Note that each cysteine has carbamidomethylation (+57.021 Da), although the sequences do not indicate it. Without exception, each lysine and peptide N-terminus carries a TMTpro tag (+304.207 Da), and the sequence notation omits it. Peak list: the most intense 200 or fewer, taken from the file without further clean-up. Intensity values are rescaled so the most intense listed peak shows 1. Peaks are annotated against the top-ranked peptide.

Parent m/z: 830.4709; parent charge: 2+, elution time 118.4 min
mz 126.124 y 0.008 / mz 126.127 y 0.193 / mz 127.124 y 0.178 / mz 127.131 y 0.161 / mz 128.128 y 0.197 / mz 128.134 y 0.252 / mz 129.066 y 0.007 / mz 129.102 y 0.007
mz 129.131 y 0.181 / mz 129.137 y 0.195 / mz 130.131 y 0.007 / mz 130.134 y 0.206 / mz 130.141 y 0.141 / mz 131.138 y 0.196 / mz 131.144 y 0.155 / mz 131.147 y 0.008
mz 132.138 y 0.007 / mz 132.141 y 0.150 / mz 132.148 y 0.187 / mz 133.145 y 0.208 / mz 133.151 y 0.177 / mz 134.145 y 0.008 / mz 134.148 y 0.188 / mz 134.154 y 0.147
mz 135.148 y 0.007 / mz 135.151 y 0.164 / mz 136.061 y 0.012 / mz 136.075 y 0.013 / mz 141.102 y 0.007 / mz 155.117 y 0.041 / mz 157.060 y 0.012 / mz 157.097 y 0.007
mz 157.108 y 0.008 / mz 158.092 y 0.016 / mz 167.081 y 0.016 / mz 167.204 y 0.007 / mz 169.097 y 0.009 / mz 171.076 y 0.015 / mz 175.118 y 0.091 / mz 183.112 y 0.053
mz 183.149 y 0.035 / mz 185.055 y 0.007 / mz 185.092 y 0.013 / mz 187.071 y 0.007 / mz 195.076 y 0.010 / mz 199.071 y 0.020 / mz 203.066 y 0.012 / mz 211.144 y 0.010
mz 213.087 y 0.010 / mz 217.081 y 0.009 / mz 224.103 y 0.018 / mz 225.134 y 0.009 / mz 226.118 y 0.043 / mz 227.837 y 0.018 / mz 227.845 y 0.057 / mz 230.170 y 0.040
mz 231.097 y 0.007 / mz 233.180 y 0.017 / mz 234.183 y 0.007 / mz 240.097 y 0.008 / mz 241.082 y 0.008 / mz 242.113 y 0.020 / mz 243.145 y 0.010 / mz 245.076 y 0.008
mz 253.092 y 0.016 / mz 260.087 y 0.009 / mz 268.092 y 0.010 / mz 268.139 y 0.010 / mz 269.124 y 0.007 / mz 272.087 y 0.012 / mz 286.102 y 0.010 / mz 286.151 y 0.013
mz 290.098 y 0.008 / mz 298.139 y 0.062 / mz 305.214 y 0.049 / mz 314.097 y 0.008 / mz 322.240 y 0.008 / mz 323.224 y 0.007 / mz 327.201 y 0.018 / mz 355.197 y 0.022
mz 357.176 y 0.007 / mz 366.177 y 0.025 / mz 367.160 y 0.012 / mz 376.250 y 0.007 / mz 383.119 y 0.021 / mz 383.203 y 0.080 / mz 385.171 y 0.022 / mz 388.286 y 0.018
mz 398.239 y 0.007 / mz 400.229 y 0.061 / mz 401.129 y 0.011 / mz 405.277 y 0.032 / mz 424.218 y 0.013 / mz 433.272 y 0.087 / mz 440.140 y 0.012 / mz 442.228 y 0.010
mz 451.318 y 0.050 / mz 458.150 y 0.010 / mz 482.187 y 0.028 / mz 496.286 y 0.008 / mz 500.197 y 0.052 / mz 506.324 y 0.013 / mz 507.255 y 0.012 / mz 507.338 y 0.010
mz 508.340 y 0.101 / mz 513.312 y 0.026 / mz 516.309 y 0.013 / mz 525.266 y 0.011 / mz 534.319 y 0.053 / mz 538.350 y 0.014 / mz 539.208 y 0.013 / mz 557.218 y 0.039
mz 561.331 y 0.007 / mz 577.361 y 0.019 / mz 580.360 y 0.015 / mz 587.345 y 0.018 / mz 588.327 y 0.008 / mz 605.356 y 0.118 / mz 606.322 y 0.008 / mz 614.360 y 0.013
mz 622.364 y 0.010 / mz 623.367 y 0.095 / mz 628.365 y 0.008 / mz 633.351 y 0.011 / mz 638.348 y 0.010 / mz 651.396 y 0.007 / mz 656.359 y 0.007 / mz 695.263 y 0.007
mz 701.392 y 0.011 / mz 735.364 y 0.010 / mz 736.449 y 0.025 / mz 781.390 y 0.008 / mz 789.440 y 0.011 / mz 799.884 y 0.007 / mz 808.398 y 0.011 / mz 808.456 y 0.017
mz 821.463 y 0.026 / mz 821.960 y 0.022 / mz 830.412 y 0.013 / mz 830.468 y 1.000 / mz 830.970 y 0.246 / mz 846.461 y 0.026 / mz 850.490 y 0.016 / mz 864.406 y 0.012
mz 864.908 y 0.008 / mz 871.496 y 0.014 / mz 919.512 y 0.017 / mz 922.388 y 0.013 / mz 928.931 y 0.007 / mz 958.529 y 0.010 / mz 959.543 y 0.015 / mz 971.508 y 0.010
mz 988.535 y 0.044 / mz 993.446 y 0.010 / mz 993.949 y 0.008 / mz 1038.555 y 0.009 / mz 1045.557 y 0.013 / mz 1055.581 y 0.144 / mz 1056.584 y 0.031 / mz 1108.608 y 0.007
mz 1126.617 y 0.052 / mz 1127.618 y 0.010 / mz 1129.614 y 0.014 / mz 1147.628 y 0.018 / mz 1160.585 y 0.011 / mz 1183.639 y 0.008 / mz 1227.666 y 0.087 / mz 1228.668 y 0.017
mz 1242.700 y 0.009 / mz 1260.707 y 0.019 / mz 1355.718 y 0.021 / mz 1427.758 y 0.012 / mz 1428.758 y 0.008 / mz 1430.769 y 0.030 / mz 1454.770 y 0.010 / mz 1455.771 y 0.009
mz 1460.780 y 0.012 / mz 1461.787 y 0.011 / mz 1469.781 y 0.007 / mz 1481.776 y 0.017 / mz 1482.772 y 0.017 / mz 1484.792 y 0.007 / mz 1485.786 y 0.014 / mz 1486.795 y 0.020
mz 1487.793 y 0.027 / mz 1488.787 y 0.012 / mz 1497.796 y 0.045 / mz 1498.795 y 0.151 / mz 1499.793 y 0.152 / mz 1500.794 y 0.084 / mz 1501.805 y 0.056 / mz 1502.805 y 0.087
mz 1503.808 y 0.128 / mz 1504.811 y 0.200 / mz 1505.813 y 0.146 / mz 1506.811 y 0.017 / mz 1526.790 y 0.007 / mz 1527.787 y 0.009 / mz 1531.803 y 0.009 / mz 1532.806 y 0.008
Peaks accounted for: precursor++ (830.468) | tag reporter (128.134) | precursor++ isotope (830.970) | tag reporter (133.145) | tag reporter (130.134) | tag reporter (128.128) | tag reporter (131.138) | tag reporter (129.137) | tag reporter (126.127) | tag reporter (134.148) | tag reporter (132.148) | tag reporter (129.131) | tag reporter (127.124) | tag reporter (133.151) | tag reporter (135.151) | tag reporter (127.131) | tag reporter (131.144) | tag reporter (132.141) | tag reporter (134.154) | y10 (1055.581) | tag reporter (130.141) | b3 (605.356) | y1 (175.118) | y12 (1227.666) | b1 (433.272) | y3-NH3 (383.203) | y3 (400.229) | b2 (534.319) | y11 (1126.617) | cleaved tag (305.214) | a1 (405.277) | y10 isotope (1056.584) | b6 (846.461) | y4 (513.312) | precursor-H2O++ (821.463) | int(PSGL) (355.197) | precursor-H2O++ isotope (821.960) | int(PSG) (242.113) | a3 (577.361) | b10 (1260.707) | b9 (1147.628) | int(PSG-H2O) (224.103) | b3-H2O (587.345) | y12 isotope (1228.668) | y1-NH3 (158.092) | b7 (959.543) | b9-H2O (1129.614) | y8 (871.496) | y2-NH3 (286.151) | b2-H2O (516.309) | a2 (506.324) | y5 (614.360) | b5 (789.440) | y6 (701.392) | int(PSGLS) (442.228) | y9 (958.529) | y11 isotope (1127.618) | b10-H2O (1242.700) | y10-NH3 (1038.555) | tag reporter (134.145) | tag reporter (126.124) | y1-H2O (157.108) | b3-NH3 (588.327) | y4-NH3 (496.286) | tag reporter (131.147) | y11-H2O (1108.608) | tag reporter (135.148) | int(TAPS) (357.176) | tag reporter (130.131) | tag reporter (132.138)
Interpretation: QTAPSGLSTLPQR [99%]
Molecular formula: C65[13C]7H123N19[15N]2O23; Monoisotopic mass: 1658.9276 Da; Share of listed intensity explained: 66%; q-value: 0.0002; Protein: Aurora kinase B (AURKB, Q96GD4); Residues: 15-27; Organism: Homo sapiens; Measured neutral mass: 1658.927 Da; Stretches of unproven order: P11-Q12

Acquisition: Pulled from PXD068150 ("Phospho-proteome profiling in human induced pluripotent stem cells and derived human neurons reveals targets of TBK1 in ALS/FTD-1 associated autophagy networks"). The sample was prepared from Homo sapiens. Digestion enzyme: trypsin. Ions fragmented via HCD.